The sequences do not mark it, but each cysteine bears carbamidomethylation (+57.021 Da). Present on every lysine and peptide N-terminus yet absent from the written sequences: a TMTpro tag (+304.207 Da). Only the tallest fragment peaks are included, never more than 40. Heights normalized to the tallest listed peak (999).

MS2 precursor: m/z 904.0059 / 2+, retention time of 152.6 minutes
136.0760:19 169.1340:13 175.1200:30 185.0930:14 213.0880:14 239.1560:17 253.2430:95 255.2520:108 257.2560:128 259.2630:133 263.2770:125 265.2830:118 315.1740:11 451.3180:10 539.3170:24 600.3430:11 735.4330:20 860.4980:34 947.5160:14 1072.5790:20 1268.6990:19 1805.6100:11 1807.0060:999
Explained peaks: 175.12: y1, 600.34: y5, 860.50: y7, 1072.58: y9, 1268.70: y11, 539.32: b2, 735.43: b4, 947.52: b6, 1807.01: precursor
First choice: SFPVPDFIPSQLR (90%)
Mods: only the fixed ones
Formula: C79[13C]7H132N18[15N]2O22
Monoisotopic mass: 1806.0001 Da
Precursor error: -1.6 ppm
Share of listed intensity explained: 59%
Bond coverage: 5 of 12
Precursor neutral mass: 1805.997 Da
Order taken from the database: S1-F2, P3-V4, P5-D6, F7-I8, P9-L12

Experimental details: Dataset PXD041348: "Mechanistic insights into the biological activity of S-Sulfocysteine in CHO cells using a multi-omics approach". Material from Cricetulus griseus was analysed. The sample: run type: fraction series; strain: CHO-K1 GS; material: cells; extract: tryptic peptides, high pH reversed-phase fraction; fraction: fraction 4. The peptides come from proteins digested with trypsin. The mass spectrometer was timsTOF Pro.